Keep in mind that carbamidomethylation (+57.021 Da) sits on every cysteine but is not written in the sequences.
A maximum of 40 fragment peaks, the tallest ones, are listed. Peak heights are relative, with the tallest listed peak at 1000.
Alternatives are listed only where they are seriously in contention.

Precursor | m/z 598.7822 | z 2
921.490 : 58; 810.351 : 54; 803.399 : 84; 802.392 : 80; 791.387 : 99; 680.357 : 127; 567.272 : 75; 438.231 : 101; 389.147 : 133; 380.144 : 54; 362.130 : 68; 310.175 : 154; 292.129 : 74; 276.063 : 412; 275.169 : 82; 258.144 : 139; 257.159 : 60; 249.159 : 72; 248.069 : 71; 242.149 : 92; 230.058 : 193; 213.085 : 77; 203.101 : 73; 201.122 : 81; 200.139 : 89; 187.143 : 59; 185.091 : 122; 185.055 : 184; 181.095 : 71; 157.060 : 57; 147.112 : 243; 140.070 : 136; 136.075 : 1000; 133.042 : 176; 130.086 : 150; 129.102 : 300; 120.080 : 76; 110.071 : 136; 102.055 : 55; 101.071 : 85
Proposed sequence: CDLQLEYQK
ID confidence: 99%
Modifications: only the fixed ones
Elemental formula: C51H81N13O18S
Cleavages seen: 7 of 8
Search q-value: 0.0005
Stretches of unproven order: C1-D2
Fragment annotation:
m/z 101.071: imm(Q)
m/z 102.055: imm(E)
m/z 129.102: y1-H2O
m/z 130.086: y1-NH3
m/z 133.042: a1
m/z 136.075: imm(Y)
m/z 147.112: y1
m/z 242.149: int. LQ
m/z 248.069: a2
m/z 257.159: y2-H2O
m/z 258.144: y2-NH3
m/z 275.169: y2
m/z 276.063: b2
m/z 292.129: int. YQ
m/z 389.147: b3
m/z 438.231: y3
m/z 567.272: y4
m/z 680.357: y5
m/z 791.387: y6-NH3
m/z 921.490: y7

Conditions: Proteins were subjected to digestion with trypsin. The mass spectrometer used was Q Exactive, with HCD as the fragmentation method.